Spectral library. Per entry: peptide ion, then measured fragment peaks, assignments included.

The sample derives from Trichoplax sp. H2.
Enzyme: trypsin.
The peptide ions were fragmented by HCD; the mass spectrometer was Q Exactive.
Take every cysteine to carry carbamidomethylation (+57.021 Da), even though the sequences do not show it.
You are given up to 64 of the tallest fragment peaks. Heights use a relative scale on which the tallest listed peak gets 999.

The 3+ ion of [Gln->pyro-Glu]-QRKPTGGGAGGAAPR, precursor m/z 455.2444
mz[69.071] = 24
mz[70.066] = 358 = imm P
mz[70.378] = 14
mz[72.081] = 178
mz[75.056] = 16
mz[79.563] = 15
mz[80.949] = 28
mz[84.045] = 20 = a1+
mz[84.081] = 221 = imm K-NH3
mz[86.097] = 999
mz[87.056] = 73
mz[88.040] = 20
mz[93.030] = 14
mz[96.755] = 66
mz[101.071] = 124 = imm Q
mz[104.464] = 17
mz[110.071] = 218
mz[112.087] = 20 = imm R-NH3
mz[115.051] = 68
mz[129.066] = 88
mz[129.102] = 293
mz[130.087] = 40
mz[141.066] = 70
mz[143.082] = 32
mz[147.113] = 39
mz[158.092] = 21 = y1-NH3+
mz[172.072] = 17 = GGG internal
mz[175.119] = 73 = y1+
mz[185.165] = 555
mz[185.179] = 15
mz[186.087] = 27 = GGA internal
mz[201.124] = 18
mz[213.033] = 23
mz[213.159] = 111
mz[229.118] = 23
mz[240.139] = 26
mz[255.145] = 125 = y2-NH3+
mz[268.140] = 74 = b2+
mz[272.172] = 91 = y2+
mz[288.667] = 57 = b5-H2O++
mz[304.172] = 19
mz[317.177] = 28 = b6-H2O++
mz[326.181] = 26 = b6++
mz[343.208] = 110 = y3+
mz[374.198] = 18 = b8-H2O++
mz[395.721] = 28
mz[396.231] = 23 = b3+
mz[404.724] = 194
mz[414.246] = 39 = y4+
mz[422.225] = 18
mz[449.242] = 37 = prec-H2O+++
mz[471.268] = 148 = y5+
mz[528.289] = 379 = y6+
mz[536.176] = 19
mz[576.313] = 27
mz[584.973] = 17
mz[599.322] = 31 = y7+
mz[616.293] = 31
mz[634.301] = 35
mz[698.294] = 135
mz[733.369] = 25
mz[797.364] = 32
Estimated confidence: 99%

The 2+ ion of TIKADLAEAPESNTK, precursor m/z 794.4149
mz[124.876] = 52
mz[129.102] = 999 = y1-H2O+
mz[130.085] = 83 = y1-NH3+
mz[147.113] = 84 = y1+
mz[187.143] = 460 = a2+
mz[215.139] = 62 = b2+
mz[232.144] = 67
mz[276.138] = 82
mz[303.795] = 66
mz[310.815] = 72
mz[318.178] = 87
mz[414.270] = 114 = b4+
mz[434.357] = 59
mz[449.234] = 114 = y4+
mz[493.098] = 102
mz[529.206] = 61
mz[529.291] = 113 = b5+
mz[675.329] = 336 = y6+
mz[687.347] = 432 = y13++
mz[730.374] = 157
mz[746.366] = 136 = y7+
mz[827.713] = 70
mz[875.414] = 128 = y8+
mz[946.449] = 109 = y9+
mz[1174.577] = 100 = y11+
mz[1245.603] = 271 = y12+
mz[1373.707] = 111 = y13+
Estimated confidence: 99%

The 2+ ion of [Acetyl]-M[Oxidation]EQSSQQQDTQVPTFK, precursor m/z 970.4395
mz[136.076] = 10
mz[147.077] = 13
mz[147.112] = 46 = y1+
mz[183.149] = 12
mz[190.053] = 254 = b1+
mz[199.071] = 12
mz[199.108] = 10 = PT internal
mz[204.086] = 10
mz[211.144] = 10
mz[216.098] = 19 = QS internal
mz[240.097] = 79 = EQ-H2O internal
mz[255.096] = 21 = b2-CH4SO+
mz[257.124] = 18 = QQ internal
mz[258.108] = 97 = EQ internal
mz[276.171] = 11 = y2-H2O+
mz[294.181] = 112 = y2+
mz[319.095] = 47 = b2+
mz[327.129] = 59 = EQS-H2O internal
mz[328.165] = 34 = PTF-H2O internal
mz[336.122] = 51
mz[345.139] = 21 = EQS internal
mz[346.177] = 21 = PTF internal
mz[364.184] = 12
mz[387.203] = 14
mz[395.228] = 48 = y3+
mz[405.210] = 19
mz[414.165] = 13
mz[431.187] = 13 = QSSQ internal
mz[447.155] = 72 = b3+
mz[470.186] = 20 = b4-CH4SO+
mz[474.271] = 102 = y4-H2O+
mz[492.281] = 999 = y4+
mz[496.262] = 15
mz[516.176] = 13 = b4-H2O+
mz[534.185] = 112 = b4+
mz[584.237] = 14
mz[591.349] = 112 = y5+
mz[603.205] = 24 = b5-H2O+
mz[683.308] = 18
mz[700.330] = 19
mz[719.401] = 22 = y6+
mz[731.268] = 14 = b6-H2O+
mz[816.352] = 13
mz[820.450] = 44 = y7+
mz[821.471] = 12
mz[836.950] = 43
mz[837.456] = 58
mz[877.335] = 47 = b7+
mz[935.477] = 57 = y8+
mz[1046.507] = 20 = y9-NH3+
mz[1063.540] = 50 = y9+
mz[1071.513] = 17
mz[1174.569] = 18 = y10-NH3+
mz[1191.593] = 63 = y10+
mz[1319.662] = 16 = y11+
mz[1406.685] = 40 = y12+
mz[1448.597] = 16 = b12+
mz[1493.726] = 47 = y13+
Estimated confidence: 99%